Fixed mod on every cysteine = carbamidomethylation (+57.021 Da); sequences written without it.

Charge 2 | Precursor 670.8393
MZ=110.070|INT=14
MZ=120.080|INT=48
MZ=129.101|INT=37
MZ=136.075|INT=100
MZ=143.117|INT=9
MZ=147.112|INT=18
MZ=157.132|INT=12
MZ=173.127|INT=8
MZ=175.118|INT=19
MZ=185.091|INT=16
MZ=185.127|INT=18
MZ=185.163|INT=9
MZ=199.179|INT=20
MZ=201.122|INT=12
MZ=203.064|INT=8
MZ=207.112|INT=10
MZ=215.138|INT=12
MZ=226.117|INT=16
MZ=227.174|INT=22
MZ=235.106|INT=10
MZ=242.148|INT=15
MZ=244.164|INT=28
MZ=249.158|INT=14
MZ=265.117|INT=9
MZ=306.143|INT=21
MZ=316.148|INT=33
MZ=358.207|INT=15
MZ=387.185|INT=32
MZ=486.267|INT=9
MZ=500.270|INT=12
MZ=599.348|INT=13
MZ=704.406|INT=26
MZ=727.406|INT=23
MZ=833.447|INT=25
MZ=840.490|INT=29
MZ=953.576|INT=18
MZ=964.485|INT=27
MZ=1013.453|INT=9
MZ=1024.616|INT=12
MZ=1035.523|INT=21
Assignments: 136.075 -> Imm-Y, 175.118 -> y1, 306.143 -> b3, 704.406 -> y6, 833.447 -> y7, 964.485 -> y8, 1035.523 -> y9
What it could be:
* AAYAMEGPVYLR	fairly confident, 90%
Theoretical neutral mass: 1339.6595 Da | Error: +3.4 ppm | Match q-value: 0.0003 | Observed mass: 1339.664 Da
Another precursor seems to contribute: SDIALIQIQNPK (2+, m/z 670.38): 147.112 -> y1, 203.064 -> b2, 244.164 -> y2, 316.148 -> b3, 358.207 -> y3, 387.185 -> b4, 486.267 -> y4, 500.270 -> b5, 599.348 -> y5, 727.406 -> y6, 840.490 -> y7, 953.576 -> y8

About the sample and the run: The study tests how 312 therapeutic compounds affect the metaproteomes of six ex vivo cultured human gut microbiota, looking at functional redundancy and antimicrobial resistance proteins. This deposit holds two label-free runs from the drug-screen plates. Sample details: organism: human gut metagenome; material: feces (ex vivo cultured gut microbiota). The protease here was trypsin. Acquisition details: instrument Orbitrap Exploris 480, fragmentation HCD.